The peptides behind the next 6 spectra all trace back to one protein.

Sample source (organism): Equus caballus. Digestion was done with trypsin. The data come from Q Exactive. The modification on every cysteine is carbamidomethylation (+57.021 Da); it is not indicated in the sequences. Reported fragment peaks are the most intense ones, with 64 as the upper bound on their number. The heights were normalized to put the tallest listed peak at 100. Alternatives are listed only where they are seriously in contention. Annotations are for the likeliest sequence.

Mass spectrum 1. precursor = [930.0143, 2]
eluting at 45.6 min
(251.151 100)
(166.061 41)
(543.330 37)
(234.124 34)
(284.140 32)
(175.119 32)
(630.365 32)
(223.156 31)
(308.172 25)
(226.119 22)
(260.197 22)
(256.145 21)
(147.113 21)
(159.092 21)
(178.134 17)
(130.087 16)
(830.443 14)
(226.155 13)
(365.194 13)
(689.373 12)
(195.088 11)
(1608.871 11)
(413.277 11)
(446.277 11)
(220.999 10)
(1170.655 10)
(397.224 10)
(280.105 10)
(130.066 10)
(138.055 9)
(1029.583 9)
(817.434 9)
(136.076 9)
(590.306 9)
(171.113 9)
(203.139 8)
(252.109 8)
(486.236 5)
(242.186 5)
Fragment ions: 130.087 = y1-NH3, 147.113 = y1, 159.092 = imm(W), 171.113 = internal-VA, 195.088 = internal-HG, 223.156 = a2, 226.119 = internal-PQ, 242.186 = y2-H2O, 251.151 = b2, 252.109 = internal-HGG, 256.145 = internal-PW-CO, 260.197 = y2, 284.140 = internal-PW, 308.172 = b3, 365.194 = b4, 397.224 = internal-PWL, 446.277 = y3, 543.330 = y4, 590.306 = b6, 630.365 = y5, 689.373 = b7, 817.434 = b8, 830.443 = y7, 1029.583 = b10, 1170.655 = y10, 1608.871 = y15
ID: LHGGPQVQLVAESPWLK (almost certain)

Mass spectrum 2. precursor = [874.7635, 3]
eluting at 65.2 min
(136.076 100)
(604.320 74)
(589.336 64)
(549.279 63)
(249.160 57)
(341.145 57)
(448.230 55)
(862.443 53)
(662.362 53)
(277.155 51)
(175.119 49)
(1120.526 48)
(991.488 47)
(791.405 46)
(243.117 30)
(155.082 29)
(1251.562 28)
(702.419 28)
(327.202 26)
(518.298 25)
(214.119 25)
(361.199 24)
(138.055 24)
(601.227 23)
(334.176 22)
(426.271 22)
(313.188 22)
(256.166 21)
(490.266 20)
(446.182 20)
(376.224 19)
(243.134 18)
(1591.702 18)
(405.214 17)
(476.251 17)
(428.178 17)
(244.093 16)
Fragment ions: 136.076 = imm(Y), 155.082 = internal-PG, 175.119 = y1, 214.119 = internal-AAA, 243.134 = internal-IE, 244.093 = internal-GGE, 249.160 = a2, 256.166 = internal-AAI, 277.155 = b2, 313.188 = internal-VAAA, 327.202 = internal-AAAI, 334.176 = internal-YVA, 341.145 = internal-PGGE, 361.199 = y2, 376.224 = b3, 405.214 = internal-YVAA, 448.230 = y3, 518.298 = b5, 549.279 = y4, 589.336 = b6, 601.227 = internal-PGGEME, 662.362 = y5, 702.419 = b7, 791.405 = y6, 862.443 = y7, 991.488 = y8, 1120.526 = y9, 1251.562 = y10, 1591.702 = y14
ID: LYVAAAIIESPGGEMEEAELTSWR (almost certain)

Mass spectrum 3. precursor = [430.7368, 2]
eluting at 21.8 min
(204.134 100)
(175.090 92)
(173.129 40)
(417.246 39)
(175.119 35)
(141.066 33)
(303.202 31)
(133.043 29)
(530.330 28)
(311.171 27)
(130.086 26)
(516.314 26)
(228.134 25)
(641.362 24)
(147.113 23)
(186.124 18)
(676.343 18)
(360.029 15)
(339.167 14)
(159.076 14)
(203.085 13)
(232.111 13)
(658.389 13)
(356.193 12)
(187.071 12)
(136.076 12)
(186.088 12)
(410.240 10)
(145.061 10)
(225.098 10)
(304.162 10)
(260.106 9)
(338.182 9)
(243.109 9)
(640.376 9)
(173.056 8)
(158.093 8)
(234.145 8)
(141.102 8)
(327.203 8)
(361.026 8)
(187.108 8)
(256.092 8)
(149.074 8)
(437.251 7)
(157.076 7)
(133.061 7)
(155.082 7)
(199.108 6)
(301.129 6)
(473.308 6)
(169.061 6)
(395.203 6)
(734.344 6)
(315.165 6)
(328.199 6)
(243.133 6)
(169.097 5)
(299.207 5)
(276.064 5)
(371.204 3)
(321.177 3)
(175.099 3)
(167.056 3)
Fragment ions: 130.086 = y1-NH3, 147.113 = y1, 175.090 = a2, 186.124 = y2-H2O, 187.108 = y2-NH3, 203.085 = b2, 204.134 = y2, 228.134 = internal-GGL, 243.109 = internal-QGG, 303.202 = y3, 327.203 = internal-GGLV, 356.193 = internal-QGGL, 473.308 = y5, 530.330 = y6, 641.362 = y7-NH3, 658.389 = y7
ID: AMQGGLVGK (almost certain)

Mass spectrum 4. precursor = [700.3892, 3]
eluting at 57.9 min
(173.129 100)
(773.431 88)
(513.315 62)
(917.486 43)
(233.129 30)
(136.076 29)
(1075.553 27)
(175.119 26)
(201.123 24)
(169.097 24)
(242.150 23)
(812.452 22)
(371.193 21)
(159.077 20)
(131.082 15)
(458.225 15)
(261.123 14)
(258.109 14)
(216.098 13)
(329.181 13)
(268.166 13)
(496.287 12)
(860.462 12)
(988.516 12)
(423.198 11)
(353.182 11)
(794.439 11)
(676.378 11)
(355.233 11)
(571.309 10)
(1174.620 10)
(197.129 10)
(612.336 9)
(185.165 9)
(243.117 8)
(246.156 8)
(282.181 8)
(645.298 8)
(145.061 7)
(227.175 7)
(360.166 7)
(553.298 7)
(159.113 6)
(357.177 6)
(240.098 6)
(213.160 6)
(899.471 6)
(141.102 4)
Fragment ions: 131.082 = internal-SA-CO, 136.076 = imm(Y), 141.102 = internal-PA-CO, 145.061 = internal-GS, 159.077 = internal-SA, 169.097 = internal-PA, 173.129 = a2, 175.119 = y1, 185.165 = internal-LV-CO, 201.123 = b2, 213.160 = internal-LV, 216.098 = internal-SAG, 227.175 = internal-LL, 233.129 = internal-PY-CO, 240.098 = internal-QE-H2O, 242.150 = internal-LQ, 246.156 = y2, 258.109 = internal-QE, 261.123 = internal-PY, 268.166 = internal-PAV, 329.181 = b3, 353.182 = internal-QEL-H2O, 355.233 = internal-LQL, 357.177 = internal-VQE, 371.193 = internal-QEL, 458.225 = b4, 496.287 = y5-NH3, 513.315 = y5, 553.298 = b5-H2O, 571.309 = b5, 676.378 = y6, 773.431 = y7, 794.439 = b7-H2O, 812.452 = b7, 860.462 = y8, 899.471 = y9-H2O, 917.486 = y9, 988.516 = y10, 1075.553 = y11, 1174.620 = y12
ID: TVQELQLLVSAGSPYPAVAR (almost certain)

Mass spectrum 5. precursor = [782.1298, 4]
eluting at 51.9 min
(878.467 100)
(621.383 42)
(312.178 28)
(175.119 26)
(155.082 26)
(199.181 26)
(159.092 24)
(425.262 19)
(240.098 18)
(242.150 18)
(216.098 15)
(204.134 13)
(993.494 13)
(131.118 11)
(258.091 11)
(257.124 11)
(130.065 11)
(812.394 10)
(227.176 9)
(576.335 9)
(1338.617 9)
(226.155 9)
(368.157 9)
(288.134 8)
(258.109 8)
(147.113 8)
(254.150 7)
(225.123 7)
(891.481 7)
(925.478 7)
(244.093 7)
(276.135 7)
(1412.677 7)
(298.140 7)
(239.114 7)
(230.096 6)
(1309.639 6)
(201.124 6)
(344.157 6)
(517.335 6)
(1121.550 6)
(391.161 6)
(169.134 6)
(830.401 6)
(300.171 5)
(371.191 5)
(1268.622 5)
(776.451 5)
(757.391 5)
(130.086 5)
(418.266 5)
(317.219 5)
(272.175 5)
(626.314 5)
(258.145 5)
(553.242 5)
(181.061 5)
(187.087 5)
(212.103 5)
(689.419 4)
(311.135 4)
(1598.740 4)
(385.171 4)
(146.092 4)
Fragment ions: 159.092 = imm(W), 175.119 = y1, 199.181 = internal-LL-CO, 201.124 = internal-LS, 216.098 = internal-SQ, 225.123 = b2-NH3, 227.176 = internal-LL, 230.096 = internal-PC-CO, 240.098 = internal-QE-H2O, 242.150 = b2, 244.093 = internal-QD, 257.124 = internal-QQ, 258.091 = internal-PC, 258.109 = internal-QE, 272.175 = internal-WL-CO, 276.135 = internal-FQ, 288.134 = internal-TW, 300.171 = internal-WL, 312.178 = y2, 344.157 = internal-SQQ, 371.191 = b3, 391.161 = internal-FQD, 425.262 = y3, 621.383 = y5, 626.314 = b6-H2O, 812.394 = b7-H2O, 830.401 = b7, 878.467 = y7, 925.478 = b8-H2O, 993.494 = y8, 1121.550 = y9, 1268.622 = y10, 1338.617 = y11-NH3, 1412.677 = y12, 1598.740 = y14
ID: LQETATWLLSQQQADGSFQDPCPVIHR (highly likely)

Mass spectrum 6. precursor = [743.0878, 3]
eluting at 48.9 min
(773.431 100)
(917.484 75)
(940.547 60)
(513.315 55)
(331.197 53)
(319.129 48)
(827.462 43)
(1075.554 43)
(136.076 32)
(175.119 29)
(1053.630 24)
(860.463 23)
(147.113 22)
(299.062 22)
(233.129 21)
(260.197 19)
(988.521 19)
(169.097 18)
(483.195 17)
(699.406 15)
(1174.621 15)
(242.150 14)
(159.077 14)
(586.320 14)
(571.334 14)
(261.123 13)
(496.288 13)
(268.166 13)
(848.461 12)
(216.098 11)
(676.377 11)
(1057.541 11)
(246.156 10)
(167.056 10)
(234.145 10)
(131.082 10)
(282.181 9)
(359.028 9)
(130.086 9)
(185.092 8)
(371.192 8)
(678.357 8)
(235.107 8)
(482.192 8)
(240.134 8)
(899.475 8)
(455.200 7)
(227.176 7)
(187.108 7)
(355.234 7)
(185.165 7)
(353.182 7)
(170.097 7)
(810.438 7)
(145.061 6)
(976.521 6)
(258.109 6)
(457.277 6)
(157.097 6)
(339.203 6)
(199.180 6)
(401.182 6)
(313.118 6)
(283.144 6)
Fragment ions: 131.082 = internal-SA-CO, 136.076 = imm(Y), 145.061 = internal-GS, 157.097 = internal-SP-CO, 159.077 = internal-SA, 169.097 = internal-PA, 175.119 = y1, 185.092 = internal-SP, 187.108 = internal-VS, 199.180 = internal-LL-CO, 216.098 = internal-SAG, 227.176 = internal-LL, 233.129 = internal-PY-CO, 242.150 = internal-LQ, 246.156 = y2, 258.109 = internal-QE, 261.123 = internal-PY, 268.166 = internal-PAV, 339.203 = internal-PAVA, 353.182 = internal-QEL-H2O, 355.234 = internal-LQL, 371.192 = internal-QEL, 457.277 = b4, 496.288 = y5-NH3, 513.315 = y5, 586.320 = b5, 676.377 = y6, 699.406 = b6, 773.431 = y7, 810.438 = b7-NH3, 827.462 = b7, 860.463 = y8, 899.475 = y9-H2O, 917.484 = y9, 940.547 = b8, 988.521 = y10, 1053.630 = b9, 1057.541 = y11-H2O, 1075.554 = y11, 1174.621 = y12
ID: KTVQELQLLVSAGSPYPAVAR (almost certain)

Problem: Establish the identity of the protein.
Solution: C4a anaphylatoxin (LOC100059239, A0A9L0R7H5).